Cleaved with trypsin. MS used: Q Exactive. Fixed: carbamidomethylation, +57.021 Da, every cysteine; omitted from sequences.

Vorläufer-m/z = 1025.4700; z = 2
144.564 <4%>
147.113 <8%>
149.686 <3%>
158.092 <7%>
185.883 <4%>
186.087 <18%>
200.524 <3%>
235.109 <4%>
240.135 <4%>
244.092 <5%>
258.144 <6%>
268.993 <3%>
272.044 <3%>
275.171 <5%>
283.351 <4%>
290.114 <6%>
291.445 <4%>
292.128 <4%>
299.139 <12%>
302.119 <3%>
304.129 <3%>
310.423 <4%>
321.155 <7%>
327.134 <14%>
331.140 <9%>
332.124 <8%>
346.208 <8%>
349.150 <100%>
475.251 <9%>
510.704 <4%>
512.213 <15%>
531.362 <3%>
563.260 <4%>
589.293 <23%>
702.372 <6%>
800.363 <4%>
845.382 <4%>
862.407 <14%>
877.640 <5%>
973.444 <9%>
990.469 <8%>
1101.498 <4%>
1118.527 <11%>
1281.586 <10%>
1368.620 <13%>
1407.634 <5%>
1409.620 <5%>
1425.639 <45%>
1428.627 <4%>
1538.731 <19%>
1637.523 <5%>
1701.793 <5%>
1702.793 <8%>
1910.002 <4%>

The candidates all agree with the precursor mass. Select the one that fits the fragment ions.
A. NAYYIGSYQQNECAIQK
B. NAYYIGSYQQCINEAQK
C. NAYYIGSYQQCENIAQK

B: NAYYIGSYQQCINEAQK.

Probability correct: 0.99
Assigned peaks: {"147.113": "y1", "275.171": "y2", "346.208": "y3", "475.251": "y4", "589.293": "y5", "702.372": "y6", "862.407": "y7", "990.469": "y8", "1118.527": "y9", "1281.586": "y10", "1368.620": "y11", "1425.639": "y12", "1538.731": "y13", "1701.793": "y14", "186.087": "b2", "349.150": "b3", "512.213": "b4", "258.144": "y2-NH3", "845.382": "y7-NH3", "973.444": "y8-NH3", "1101.498": "y9-NH3", "1407.634": "y12-H2O", "331.140": "b3-H2O", "332.124": "b3-NH3", "158.092": "a2", "321.155": "a3", "235.109": "int. AY", "244.092": "int. NE", "292.128": "int. YQ", "299.139": "int. YY-CO", "327.134": "int. YY", "1702.793": "y14 isotope"}